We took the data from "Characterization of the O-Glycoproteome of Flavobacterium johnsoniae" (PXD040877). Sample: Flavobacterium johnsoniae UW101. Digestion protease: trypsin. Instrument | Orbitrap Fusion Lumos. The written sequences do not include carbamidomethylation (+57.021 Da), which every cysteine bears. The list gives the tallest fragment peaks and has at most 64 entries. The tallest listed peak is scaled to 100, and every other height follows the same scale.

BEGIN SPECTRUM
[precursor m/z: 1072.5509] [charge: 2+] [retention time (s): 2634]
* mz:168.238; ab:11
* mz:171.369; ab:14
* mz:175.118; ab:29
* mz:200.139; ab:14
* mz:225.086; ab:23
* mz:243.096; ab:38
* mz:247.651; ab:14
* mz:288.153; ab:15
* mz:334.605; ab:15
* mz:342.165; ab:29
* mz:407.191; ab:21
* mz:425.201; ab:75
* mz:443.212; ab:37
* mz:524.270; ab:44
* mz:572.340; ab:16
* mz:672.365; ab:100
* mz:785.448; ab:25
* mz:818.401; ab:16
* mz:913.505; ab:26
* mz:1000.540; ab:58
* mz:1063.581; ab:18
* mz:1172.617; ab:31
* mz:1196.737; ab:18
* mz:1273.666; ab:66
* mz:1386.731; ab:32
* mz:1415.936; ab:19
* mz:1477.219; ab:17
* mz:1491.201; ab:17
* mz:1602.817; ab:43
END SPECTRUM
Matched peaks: 175.118 -> y1 +R, 672.365 -> y6, 785.448 -> y7 +L, 913.505 -> y8 +Q, 1000.540 -> y9 +S, 1172.617 -> y11 +TA, 1273.666 -> y12 +T, 1602.817 -> y15 +SEL, 243.096 -> b2 +(+42.01)-EA, 342.165 -> b3 +V, 443.212 -> b4 +T, 225.086 -> b2-18, 425.201 -> b4-18, 524.270 -> b5-18, 288.153 -> TVS internal
ID: (+42.01)-EAVTVSELTTASQLPASLER
Assignment confidence: 0.90
Molecular formula: C91H154N24O35
Matched intensity: 72%
Bonds covered: 11 of 19
Source protein: Glycine dehydrogenase (decarboxylating) (gcvP, A5FMT0)
Taxon: Flavobacterium johnsoniae
Stretches of unproven order: E1-A2, S6-L8, T10-A11, P15-E19